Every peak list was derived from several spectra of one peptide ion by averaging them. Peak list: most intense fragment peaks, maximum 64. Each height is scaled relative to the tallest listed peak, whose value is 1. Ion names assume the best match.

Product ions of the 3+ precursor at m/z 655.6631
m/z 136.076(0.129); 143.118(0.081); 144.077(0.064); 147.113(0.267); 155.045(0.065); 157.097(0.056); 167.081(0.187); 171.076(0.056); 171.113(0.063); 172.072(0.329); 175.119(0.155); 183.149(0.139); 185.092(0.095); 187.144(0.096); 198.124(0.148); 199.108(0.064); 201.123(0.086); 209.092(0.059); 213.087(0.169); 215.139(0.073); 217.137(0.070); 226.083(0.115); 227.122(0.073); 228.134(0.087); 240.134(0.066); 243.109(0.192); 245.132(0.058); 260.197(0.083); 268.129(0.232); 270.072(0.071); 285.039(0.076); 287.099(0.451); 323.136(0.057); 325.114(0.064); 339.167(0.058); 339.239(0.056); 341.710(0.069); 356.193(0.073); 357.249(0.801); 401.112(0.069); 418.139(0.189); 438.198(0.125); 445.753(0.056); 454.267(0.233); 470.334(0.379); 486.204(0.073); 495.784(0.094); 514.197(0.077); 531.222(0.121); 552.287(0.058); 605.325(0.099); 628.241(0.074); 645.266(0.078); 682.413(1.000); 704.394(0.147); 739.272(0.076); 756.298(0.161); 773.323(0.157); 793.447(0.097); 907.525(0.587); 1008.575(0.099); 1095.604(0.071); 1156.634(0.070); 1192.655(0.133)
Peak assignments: y1 +K 147.113; y2 +L 260.197; y3 +P 357.249; y4 +I 470.334; y6 +PD 682.413; y6 2+ 341.710; y8 +PQ 907.525; y8 2+ 454.267; y9 +T 1008.575; y10 +S 1095.604; y11 +P 1192.655; b2 +NG 172.072; b3 +D 287.099; b4 +M 418.139; b5 +L 531.222; b6 +N 645.266; b7 +Q 773.323; y3-H2O 339.239; y7-NH3 793.447; y8-NH3 2+ 445.753; y9-H2O 2+ 495.784; b2-NH3 155.045; b3-NH3 270.072; b4-NH3 401.112; b5-NH3 514.197; b6-NH3 628.241; b7-NH3 756.298; a2 144.077; internal PS-CO 157.097; internal PS-H2O 167.081; internal TP-CO 171.113; internal PS 185.092; internal TP 199.108; internal PD 213.087; internal ML-CO 217.137; internal LN 228.134; internal NQ 243.109; internal ML 245.132; internal LNQ 356.193; internal PQPD 438.198
Proposed peptides:
* NGDMLNQPSTPQPDIPLK [high]
Modifications: none
Molecular formula: C84H137N23O29S
Explained intensity: 76%
Backbone bonds with an ion: 14 of 17
Protein match: Uncharacterized protein YhhA (yhhA, P0ADX7)
Species: Escherichia coli

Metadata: organism=Escherichia coli. Fragmentation type: HCD.